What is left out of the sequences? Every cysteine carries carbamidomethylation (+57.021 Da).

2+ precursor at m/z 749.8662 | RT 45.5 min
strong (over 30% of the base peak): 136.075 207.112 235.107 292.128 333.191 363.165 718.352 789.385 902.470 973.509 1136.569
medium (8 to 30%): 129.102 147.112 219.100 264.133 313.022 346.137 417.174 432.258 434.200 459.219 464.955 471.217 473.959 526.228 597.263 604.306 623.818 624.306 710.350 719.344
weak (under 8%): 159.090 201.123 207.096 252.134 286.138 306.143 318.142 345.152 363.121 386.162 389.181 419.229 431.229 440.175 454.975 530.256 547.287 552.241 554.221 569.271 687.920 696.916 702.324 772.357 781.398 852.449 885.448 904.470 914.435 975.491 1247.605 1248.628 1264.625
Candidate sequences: {"AYQYALANGDVWK": 0.99}
Chemical formula: C70H99N17O20
From protein: Protein phosphatase 1 regulatory inhibitor subunit 16B (PPP1R16B, Q96T49)
Residues: 434-446
Protein's organism: Homo sapiens
Observed mass: 1497.718 Da
Order taken from the database: A1-Y2
Peak annotations: 789.385 is y7+, 1136.569 is y10+, 902.470 is y8+, 363.165 is b3+, 973.509 is y9+, 207.112 is a2+, 235.107 is b2+, 136.075 is immonium Y, 718.352 is y6+, 333.191 is y2+, 292.128 is int. YQ, 624.306 is y11-NH3++, 623.818 is y11-H2O++, 604.306 is y5+, 597.263 is b5+, 526.228 is b4+, 147.112 is y1+, 346.137 is b3-NH3+, 432.258 is y3+, 264.133 is int. YQ-CO, 710.350 is b6+, 129.102 is y1-H2O+, 419.229 is int. YALA, 530.256 is y4-NH3+, 772.357 is y7-NH3+, 1264.625 is y11+, 569.271 is a5+, 1247.605 is y11-NH3+, 885.448 is y8-NH3+, 547.287 is y4+, 159.090 is immonium W, 345.152 is b3-H2O+

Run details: Sample from Homo sapiens. Fragmentation technique: HCD.